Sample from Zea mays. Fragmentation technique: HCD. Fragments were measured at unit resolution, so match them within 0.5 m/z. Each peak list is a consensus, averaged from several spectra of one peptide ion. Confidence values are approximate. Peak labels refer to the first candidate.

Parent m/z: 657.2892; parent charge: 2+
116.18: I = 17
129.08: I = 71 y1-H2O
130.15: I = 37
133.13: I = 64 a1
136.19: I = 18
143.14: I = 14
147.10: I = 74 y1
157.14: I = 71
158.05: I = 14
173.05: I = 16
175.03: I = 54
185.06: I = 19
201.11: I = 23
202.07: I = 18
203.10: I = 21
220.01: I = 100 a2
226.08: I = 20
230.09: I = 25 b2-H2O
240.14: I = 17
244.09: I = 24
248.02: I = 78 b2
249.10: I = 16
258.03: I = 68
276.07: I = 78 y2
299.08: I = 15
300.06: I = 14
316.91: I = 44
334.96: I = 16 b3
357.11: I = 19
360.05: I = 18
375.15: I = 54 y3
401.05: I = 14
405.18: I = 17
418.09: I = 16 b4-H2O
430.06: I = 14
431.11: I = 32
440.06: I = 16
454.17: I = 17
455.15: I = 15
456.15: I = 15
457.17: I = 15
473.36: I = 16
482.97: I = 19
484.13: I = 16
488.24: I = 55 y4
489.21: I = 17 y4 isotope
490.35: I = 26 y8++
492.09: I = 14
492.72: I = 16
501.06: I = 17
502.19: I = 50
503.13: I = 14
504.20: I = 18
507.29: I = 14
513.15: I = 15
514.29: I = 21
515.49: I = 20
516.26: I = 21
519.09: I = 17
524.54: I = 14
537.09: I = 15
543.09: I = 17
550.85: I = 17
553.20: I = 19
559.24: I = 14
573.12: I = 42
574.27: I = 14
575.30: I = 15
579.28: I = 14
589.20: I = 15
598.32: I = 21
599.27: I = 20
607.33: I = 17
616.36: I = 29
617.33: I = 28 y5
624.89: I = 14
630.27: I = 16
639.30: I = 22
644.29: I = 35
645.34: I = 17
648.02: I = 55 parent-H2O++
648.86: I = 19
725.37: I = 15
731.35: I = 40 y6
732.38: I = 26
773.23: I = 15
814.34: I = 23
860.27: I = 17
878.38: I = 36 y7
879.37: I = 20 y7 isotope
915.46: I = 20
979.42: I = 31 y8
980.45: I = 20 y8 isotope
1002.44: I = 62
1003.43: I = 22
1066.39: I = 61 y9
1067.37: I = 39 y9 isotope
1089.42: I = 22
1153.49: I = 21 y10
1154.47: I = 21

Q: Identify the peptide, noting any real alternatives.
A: C(+57.02)SSTM(+15.99)NELVEK - firm, 99%

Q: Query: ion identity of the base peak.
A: The signal at m/z 220.01 is annotated a2: the first 2 residues (CS), charge 1+, minus CO.

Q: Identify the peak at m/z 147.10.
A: That peak, m/z 147.10, is y1: the last residue (K), charge 1+.

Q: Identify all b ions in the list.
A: b2 and b3.

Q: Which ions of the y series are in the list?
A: y1, y2, y3, y4, y5, y6, y7, y8, y9 and y10.